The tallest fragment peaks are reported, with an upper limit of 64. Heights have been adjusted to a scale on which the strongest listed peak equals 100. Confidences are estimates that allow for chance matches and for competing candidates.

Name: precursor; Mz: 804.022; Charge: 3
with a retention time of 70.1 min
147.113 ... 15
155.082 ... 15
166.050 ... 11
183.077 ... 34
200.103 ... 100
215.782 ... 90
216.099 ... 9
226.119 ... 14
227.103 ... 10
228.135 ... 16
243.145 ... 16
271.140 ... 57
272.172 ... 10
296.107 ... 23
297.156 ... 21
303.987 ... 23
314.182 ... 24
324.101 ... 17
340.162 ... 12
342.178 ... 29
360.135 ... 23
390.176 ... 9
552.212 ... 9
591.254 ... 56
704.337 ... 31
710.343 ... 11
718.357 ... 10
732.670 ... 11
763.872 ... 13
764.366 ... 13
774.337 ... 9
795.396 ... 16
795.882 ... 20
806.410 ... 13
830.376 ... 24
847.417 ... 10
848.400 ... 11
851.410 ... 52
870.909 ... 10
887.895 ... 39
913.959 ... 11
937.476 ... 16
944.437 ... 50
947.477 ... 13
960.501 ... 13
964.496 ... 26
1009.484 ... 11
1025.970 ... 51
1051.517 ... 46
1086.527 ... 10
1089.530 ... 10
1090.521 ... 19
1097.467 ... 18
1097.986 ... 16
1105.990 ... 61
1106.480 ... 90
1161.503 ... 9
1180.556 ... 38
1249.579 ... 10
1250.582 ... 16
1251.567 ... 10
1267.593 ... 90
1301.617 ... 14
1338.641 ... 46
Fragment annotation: 147.11: y1, 183.08: b2-NH3, 200.10: b2, 360.14: b3, 552.21: int. C[Carbamidomethyl]YLD, 710.34: y5, 830.38: y13 2+, 887.90: y14 2+, 944.44: y15 2+, 1009.48: y8, 1025.97: y16 2+, 1097.47: y17-NH3 2+, 1105.99: y17 2+, 1161.50: y18-NH3 2+, 1301.62: y10
Call: AQC[Carbamidomethyl]YLDTEQYEEAVRDYEK
Reliability: firm
Other possibilities: -
Modifications: carbamidomethylation on C3
Molecular formula: C103H152N26O39S
Theoretical neutral mass: 2409.0431 Da
Protein match: DnaJ homolog subfamily C member 7 (DNAJC7, F1N7H0)
Observed mass: 2409.044 Da
Stretches of unproven order: A1-Q2, T7-Q9, Y10-E11, E12-V14, R15-E18
Apparently also in the isolation window: AGAAASESLFISNHAY (2+, m/z 804.89): 271.14: b4, 342.18: b5, 390.18: y3, 591.25: y5, 704.34: y6, 851.41: y7, 964.50: y8, 1051.52: y9, 1267.59: y11, 1338.64: y12

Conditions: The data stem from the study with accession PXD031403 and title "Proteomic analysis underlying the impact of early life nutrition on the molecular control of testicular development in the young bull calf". Taxon: Bos taurus. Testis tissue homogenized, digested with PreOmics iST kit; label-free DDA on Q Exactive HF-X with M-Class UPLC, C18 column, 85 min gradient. Sample details: material: testes parenchyma. The digest was prepared with trypsin. The fragmentation method was HCD.